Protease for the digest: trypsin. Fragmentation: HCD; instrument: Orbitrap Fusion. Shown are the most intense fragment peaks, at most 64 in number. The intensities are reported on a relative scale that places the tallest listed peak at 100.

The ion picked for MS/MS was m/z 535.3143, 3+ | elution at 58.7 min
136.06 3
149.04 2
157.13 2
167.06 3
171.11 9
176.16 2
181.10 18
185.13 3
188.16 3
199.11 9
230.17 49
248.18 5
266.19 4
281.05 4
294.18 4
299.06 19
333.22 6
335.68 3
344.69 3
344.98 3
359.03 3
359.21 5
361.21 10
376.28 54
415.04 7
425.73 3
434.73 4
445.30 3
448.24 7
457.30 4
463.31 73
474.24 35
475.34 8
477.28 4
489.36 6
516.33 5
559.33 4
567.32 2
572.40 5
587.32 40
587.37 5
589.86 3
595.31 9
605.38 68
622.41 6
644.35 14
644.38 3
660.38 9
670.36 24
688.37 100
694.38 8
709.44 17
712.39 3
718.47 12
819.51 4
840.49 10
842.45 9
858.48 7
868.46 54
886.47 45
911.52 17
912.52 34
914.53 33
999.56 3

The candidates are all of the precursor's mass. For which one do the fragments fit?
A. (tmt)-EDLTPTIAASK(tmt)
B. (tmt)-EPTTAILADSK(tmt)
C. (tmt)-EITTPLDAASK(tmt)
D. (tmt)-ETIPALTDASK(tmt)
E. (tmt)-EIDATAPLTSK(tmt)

A ((tmt)-EDLTPTIAASK(tmt)). b and y ions with a match: 11 for A, 3 for B, 5 for C, 3 for D and 4 for E.

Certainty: 99%
Annotation:
* 688.37 = b4
* 463.31 = y2
* 605.38 = y4
* 868.46 = b6-H2O
* 376.28 = y1
* 230.17 = cleaved tag
* 886.47 = b6
* 587.32 = b3
* 474.24 = b2
* 670.36 = b4-H2O
* 181.10 = int. TP-H2O
* 718.47 = y5
* 171.11 = int. TP-CO
* 660.38 = a4
* 199.11 = int. TP
* 858.48 = a6
* 587.37 = y4-H2O
* 516.33 = y3-H2O
* 359.21 = b1
* 559.33 = a3
* 819.51 = y6
* 999.56 = b7
* 185.13 = int. IA
* 445.30 = y2-H2O
* 157.13 = int. IA-CO